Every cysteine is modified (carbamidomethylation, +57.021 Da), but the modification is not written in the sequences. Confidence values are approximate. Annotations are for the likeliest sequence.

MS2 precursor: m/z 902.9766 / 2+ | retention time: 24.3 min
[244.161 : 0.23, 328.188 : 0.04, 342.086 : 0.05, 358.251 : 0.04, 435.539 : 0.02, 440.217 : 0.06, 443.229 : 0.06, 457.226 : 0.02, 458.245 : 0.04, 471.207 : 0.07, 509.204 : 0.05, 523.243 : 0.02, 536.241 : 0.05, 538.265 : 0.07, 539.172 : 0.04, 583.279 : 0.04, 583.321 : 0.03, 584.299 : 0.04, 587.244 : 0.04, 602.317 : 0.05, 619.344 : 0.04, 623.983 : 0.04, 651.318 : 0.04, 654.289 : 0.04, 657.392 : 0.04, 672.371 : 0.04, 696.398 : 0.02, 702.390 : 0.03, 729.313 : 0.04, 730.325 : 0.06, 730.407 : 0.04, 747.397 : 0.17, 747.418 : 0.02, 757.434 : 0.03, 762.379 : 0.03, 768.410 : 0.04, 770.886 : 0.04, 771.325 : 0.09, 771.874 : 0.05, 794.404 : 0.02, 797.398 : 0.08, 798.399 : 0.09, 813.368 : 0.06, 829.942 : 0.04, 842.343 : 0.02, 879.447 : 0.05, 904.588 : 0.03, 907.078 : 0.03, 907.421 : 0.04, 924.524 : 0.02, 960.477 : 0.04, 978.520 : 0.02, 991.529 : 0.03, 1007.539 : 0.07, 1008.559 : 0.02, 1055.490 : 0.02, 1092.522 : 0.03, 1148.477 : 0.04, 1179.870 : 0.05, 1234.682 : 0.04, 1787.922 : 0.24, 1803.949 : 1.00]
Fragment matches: y_2 = 244.161, y_5 = 619.344, y_6 = 747.397, y_8 = 1007.539, y_10 = 1234.682, b_3 = 328.188, b_7 = 798.399, y_5-NH3 = 602.317
Call: VLDQDQVLFQDFIPK
Posterior probability: 0.90
Competing matches: n/a
Formula: C84H129N19O25; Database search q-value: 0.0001; Source protein: Protein HIR2 (HIR2, P32480); Location: 539-553

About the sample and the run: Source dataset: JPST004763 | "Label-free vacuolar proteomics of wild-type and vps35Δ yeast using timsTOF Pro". The sample under study is from Saccharomyces cerevisiae. Protease used: trypsin. Mass spectrometer used: timsTOF Pro.